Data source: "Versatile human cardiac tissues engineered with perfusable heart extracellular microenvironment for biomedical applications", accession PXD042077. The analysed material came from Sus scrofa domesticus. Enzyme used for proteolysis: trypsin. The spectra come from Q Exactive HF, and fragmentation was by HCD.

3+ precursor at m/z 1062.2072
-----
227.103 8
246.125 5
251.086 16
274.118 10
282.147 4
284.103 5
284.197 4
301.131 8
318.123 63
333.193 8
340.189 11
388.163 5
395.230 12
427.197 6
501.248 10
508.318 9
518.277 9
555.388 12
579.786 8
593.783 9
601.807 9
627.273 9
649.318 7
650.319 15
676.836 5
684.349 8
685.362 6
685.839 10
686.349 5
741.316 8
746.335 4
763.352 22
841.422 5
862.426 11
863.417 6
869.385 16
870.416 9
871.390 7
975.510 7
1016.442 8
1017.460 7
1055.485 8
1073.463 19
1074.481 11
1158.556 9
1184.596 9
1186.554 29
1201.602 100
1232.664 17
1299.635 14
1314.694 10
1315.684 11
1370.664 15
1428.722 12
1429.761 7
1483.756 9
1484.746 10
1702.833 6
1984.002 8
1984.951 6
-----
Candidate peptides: {"DSLSSHNQFGILALSWNIPELVNMGQWK": 0.99}
Elemental formula: C144H218N38O42S
Intensity explained: 63%
Observed mass: 3183.600 Da
Order not fixed by the main ion series: D1-H6, S15-W16, P19-E20, G25-Q26, W27-K28
Ion assignments: internal PE at 227.103 | internal SW-CO at 246.125 | internal SW at 274.118 | internal GIL at 284.197 | internal WN at 301.131 | y2 at 333.193 | internal IPE at 340.189 | internal SWN at 388.163 | y4-NH3 at 501.248 | y4 at 518.277 | b11(2+) at 593.783 | b6 at 627.273 | y5 at 649.318 | b12(2+) at 650.319 | b13-H2O(2+) at 676.836 | b13(2+) at 685.839 | b7 at 741.316 | y6-NH3 at 746.335 | y6 at 763.352 | y7 at 862.426 | b8 at 869.385 | b16-NH3(2+) at 870.416 | y8 at 975.510 | b9 at 1016.442 | b10 at 1073.463 | a11 at 1158.556 | y10-NH3 at 1184.596 | b11 at 1186.554 | y10 at 1201.602 | b12 at 1299.635 | y11 at 1314.694 | b13 at 1370.664 | y12 at 1428.722 | b14 at 1483.756 | b18 at 1984.002